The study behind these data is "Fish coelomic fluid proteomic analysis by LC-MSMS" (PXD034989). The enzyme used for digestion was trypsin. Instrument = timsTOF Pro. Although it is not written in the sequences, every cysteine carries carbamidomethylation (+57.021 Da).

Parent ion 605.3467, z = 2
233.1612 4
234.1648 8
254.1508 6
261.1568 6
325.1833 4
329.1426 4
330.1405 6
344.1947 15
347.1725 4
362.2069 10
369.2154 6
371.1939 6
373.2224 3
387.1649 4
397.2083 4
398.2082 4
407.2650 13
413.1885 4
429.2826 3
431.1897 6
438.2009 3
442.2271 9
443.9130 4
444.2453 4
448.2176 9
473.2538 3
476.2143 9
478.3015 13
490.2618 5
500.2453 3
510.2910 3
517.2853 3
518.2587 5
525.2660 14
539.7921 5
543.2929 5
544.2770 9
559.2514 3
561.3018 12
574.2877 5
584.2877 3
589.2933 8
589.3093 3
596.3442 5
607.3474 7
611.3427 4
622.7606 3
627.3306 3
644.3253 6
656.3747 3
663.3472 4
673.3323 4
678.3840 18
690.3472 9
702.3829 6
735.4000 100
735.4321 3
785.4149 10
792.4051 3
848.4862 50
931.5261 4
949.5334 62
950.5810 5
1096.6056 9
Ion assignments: 407.2650 y3 | 478.3015 y4 | 607.3474 y5 | 678.3840 y6 | 735.4000 y7 | 848.4862 y8 | 949.5334 y9 | 1096.6056 y10 | 261.1568 b2 | 362.2069 b3 | 931.5261 y9-H2O | 539.7921 y10-H2O(2+) | 344.1947 b3-H2O | 785.4149 b8-H2O | 233.1612 a2 | 596.3442 p-H2O(2+) | 329.1426 internal GAEA | 371.1939 internal LGAE
Matches: {"LFTLGAEAFLK": "99%"}
PTMs: none; Precursor error: -1.4 ppm; Matched intensity: 59%; Neutral mass: 1208.679 Da; Stretches of unproven order: F9-K11